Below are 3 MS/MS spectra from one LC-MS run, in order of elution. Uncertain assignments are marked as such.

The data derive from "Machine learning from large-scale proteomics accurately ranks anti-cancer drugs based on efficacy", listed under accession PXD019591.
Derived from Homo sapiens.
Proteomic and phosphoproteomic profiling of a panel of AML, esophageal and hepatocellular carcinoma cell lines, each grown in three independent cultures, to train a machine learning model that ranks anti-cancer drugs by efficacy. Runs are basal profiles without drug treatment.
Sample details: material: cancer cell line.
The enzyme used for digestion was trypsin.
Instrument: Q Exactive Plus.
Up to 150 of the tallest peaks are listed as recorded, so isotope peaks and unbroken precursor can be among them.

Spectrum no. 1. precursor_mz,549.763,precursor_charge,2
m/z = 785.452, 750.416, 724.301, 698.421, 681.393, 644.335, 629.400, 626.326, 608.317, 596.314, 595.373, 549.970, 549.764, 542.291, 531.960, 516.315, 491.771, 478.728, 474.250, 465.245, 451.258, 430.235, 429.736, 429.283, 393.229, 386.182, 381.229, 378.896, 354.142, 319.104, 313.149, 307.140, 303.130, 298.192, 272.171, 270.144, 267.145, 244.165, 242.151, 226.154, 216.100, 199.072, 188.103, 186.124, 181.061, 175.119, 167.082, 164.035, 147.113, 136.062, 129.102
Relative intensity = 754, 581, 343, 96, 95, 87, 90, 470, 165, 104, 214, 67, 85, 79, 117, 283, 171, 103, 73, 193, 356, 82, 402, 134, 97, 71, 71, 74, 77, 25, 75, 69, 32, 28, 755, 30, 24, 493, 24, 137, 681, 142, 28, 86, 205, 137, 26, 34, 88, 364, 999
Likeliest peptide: SQSS(ph)LSGKPK
Est. probability: 95%
PTMs: phosphorylation on S4
Elemental formula: C42H76N13O19P
Source protein: Bridge-like lipid transfer protein family member 3B (BLTP3B, A0JNW5)
Order not fixed by the main ion series: S1-Q2, G7-K8
Marked peaks: 129.102 [y1-H2O]; 147.113 [y1]; 188.103 [a2]; 199.072 [b2-NH3]; 216.100 [b2]; 226.154 [y2-H2O]; 244.165 [y2]; 303.130 [b3]; 393.229 [y8-H3PO4++]; 429.283 [y4]; 516.315 [y5]; 549.764 [precursor++]; 629.400 [y6]; 698.421 [y7-H3PO4]; 785.452 [y8-H3PO4]

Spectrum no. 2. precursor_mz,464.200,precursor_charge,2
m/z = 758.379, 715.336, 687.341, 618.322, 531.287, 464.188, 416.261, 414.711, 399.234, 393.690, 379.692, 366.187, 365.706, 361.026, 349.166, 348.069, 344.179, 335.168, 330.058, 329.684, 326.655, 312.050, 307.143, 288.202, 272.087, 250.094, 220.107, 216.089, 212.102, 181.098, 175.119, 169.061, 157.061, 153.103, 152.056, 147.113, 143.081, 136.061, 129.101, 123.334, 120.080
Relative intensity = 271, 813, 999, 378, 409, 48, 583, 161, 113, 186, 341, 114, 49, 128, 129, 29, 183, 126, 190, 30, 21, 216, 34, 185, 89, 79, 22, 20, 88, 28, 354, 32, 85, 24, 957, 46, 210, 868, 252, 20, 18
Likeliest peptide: AAS(ph)SDQLR
Est. probability: 99%
PTMs: phosphorylation on S3
Elemental formula: C33H59N12O17P
Source protein: Tight junction protein 2 (TJP2, Q9UDY2)
Order not fixed by the main ion series: none
Marked peaks: 143.081 [b2]; 175.119 [y1]; 212.102 [b3-H3PO4]; 288.202 [y2]; 379.692 [y7-H3PO4++]; 399.234 [y3-NH3]; 416.261 [y3]; 531.287 [y4]; 618.322 [y5]; 687.341 [y6-H3PO4]; 758.379 [y7-H3PO4]

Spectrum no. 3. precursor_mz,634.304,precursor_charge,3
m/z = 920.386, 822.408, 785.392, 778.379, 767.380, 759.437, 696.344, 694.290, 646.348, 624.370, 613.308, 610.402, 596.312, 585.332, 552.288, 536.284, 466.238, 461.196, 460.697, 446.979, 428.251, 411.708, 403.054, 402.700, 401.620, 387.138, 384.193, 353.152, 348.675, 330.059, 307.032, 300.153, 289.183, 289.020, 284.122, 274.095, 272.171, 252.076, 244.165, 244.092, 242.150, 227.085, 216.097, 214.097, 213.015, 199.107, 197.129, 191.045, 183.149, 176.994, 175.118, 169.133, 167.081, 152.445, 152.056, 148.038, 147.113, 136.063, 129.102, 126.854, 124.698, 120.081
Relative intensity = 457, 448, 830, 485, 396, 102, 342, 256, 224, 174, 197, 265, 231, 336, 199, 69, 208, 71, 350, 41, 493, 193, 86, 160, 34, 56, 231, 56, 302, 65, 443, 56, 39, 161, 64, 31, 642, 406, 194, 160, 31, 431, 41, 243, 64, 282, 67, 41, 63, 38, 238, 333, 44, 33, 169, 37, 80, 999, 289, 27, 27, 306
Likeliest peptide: HSQLFTAPVPEGPTS(ph)PR
Est. probability: 75%
Close rivals: HSQLFTAPVPEGPT(ph)SPR (25%)
Source protein: Rho GTPase-activating protein 22 (ARHGAP22, Q7Z5H3)
Marked peaks under the best match: 120.081 [imm F]; 169.133 [int(PV-CO)]; 175.118 [y1]; 197.129 [int(PV)]; 199.107 [int(PT)]; 216.097 [int(SQ)]; 242.150 [int(QL)]; 272.171 [y2]; 284.122 [int(PEG)]; 348.675 [b6-H2O++]; 353.152 [b3]; 384.193 [b7-H2O++]; 411.708 [y8-H3PO4++]; 460.697 [y8++]; 461.196 [y8++ isotope]; 466.238 [b4]; 596.312 [y6-H3PO4]; 613.308 [b5]; 694.290 [y6]; 696.344 [b6-H2O]; 767.380 [b7-H2O]; 785.392 [b7]; 822.408 [y8-H3PO4]; 920.386 [y8]